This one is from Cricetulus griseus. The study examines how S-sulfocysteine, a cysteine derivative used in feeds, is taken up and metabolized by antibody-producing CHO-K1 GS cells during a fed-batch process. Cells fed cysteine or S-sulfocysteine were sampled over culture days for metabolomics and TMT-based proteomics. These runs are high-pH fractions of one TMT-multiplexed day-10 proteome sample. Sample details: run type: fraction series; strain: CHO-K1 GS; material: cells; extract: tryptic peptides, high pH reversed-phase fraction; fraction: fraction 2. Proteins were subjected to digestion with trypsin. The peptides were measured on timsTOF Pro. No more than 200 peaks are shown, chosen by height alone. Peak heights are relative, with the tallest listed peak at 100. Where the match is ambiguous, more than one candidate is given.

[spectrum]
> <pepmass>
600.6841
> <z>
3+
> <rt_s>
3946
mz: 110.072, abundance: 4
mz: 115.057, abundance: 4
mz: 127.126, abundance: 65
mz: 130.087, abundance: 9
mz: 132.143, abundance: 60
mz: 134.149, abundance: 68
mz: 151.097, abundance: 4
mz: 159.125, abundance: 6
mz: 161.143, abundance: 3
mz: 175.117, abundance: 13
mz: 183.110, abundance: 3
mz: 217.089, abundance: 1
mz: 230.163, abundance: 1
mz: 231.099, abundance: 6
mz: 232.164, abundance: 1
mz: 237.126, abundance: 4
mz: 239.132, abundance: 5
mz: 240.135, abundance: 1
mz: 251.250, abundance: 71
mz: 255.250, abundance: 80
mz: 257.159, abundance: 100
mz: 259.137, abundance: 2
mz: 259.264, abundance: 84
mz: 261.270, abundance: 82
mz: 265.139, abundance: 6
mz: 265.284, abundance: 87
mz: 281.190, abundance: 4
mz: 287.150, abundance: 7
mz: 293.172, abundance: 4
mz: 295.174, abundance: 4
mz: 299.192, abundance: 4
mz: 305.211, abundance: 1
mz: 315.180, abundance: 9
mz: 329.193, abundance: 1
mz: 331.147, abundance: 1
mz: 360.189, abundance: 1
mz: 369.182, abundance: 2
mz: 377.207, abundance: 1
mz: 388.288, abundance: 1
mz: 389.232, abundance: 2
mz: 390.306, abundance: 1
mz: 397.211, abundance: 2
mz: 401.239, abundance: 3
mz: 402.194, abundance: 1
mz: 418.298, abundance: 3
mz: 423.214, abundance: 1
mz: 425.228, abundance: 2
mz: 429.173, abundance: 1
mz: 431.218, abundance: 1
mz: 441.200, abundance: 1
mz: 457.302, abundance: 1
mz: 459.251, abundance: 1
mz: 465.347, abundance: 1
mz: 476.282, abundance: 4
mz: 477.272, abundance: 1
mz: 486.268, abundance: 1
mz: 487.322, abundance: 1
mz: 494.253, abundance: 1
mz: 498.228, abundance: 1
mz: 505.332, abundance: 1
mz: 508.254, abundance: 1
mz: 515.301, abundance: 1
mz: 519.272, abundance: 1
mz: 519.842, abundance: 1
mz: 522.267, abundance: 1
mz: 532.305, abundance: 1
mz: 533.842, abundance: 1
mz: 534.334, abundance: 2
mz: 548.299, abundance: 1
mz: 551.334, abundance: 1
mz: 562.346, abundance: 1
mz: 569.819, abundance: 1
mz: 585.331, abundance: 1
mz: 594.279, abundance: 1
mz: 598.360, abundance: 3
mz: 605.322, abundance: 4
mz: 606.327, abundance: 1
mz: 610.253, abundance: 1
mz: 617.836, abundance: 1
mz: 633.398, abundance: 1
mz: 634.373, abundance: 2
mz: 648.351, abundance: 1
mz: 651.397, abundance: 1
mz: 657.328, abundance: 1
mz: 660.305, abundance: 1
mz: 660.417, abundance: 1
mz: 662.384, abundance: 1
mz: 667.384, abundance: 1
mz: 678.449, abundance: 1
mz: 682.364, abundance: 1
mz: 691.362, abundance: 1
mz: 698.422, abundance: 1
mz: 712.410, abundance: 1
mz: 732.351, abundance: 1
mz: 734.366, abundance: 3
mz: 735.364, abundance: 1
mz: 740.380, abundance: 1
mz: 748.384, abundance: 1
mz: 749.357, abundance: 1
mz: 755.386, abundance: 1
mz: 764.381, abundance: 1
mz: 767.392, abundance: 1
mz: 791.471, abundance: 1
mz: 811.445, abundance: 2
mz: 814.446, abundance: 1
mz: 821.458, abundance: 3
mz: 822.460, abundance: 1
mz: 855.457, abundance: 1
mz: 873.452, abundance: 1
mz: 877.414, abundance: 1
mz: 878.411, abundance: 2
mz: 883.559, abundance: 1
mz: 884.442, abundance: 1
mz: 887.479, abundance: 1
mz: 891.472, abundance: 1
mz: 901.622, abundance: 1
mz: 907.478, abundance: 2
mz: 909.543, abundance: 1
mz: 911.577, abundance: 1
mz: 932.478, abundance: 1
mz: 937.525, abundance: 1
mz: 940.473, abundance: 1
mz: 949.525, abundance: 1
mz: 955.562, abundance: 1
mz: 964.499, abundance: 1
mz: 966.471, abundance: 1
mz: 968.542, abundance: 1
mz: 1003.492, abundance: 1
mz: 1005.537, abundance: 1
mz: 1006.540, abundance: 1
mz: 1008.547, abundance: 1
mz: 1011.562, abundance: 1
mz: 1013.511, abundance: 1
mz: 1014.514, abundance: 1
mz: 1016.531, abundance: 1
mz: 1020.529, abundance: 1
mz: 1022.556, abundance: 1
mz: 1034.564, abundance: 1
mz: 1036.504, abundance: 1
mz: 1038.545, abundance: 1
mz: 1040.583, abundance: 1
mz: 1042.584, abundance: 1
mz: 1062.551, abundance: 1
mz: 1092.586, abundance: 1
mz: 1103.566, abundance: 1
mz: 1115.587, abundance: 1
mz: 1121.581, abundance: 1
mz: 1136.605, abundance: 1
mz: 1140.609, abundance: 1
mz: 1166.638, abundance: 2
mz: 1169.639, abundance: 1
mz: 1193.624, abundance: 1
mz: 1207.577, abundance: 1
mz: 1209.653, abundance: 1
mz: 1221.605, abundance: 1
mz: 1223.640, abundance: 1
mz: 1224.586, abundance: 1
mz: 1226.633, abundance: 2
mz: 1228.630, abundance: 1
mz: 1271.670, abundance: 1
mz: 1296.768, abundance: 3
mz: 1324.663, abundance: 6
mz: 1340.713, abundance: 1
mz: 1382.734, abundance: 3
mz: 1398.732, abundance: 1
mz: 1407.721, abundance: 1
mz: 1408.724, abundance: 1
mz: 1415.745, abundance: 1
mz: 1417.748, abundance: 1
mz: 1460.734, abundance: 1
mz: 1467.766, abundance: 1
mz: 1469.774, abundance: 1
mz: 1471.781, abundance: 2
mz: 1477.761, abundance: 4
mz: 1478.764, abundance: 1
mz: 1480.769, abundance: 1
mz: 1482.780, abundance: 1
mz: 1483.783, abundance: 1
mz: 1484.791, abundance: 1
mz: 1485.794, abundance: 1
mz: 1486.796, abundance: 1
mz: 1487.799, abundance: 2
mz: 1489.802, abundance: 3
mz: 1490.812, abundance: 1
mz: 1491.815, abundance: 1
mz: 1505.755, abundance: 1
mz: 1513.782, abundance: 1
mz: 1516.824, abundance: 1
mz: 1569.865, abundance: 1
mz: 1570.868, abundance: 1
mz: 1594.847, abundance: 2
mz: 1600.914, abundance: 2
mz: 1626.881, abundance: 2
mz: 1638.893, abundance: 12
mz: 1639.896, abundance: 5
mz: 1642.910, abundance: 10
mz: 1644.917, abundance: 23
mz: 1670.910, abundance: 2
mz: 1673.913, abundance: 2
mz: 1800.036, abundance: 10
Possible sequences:
1. [TMTpro]-ISEK[TMTpro]EEVTTR: 90%
Calculated mass: 1799.0286 Da
Precursor mass error: +1.1 ppm
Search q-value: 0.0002
Neutral mass: 1799.030 Da
Identified fragments: {"134.149": "tag reporter", "127.126": "tag reporter", "132.143": "tag reporter", "175.117": "y1", "1800.036": "prec", "605.322": "y5", "476.282": "y4", "734.366": "y6", "1382.734": "y9", "598.360": "b5++", "418.298": "b1", "634.373": "b3", "259.137": "y2-NH3", "305.211": "whole tag", "712.410": "b7++", "360.189": "y3-NH3", "390.306": "a1", "648.351": "y8++", "533.842": "b4++", "505.332": "b2", "606.327": "y5 isotope", "459.251": "y4-NH3", "377.207": "y3", "487.322": "b2-H2O", "735.364": "y6 isotope"}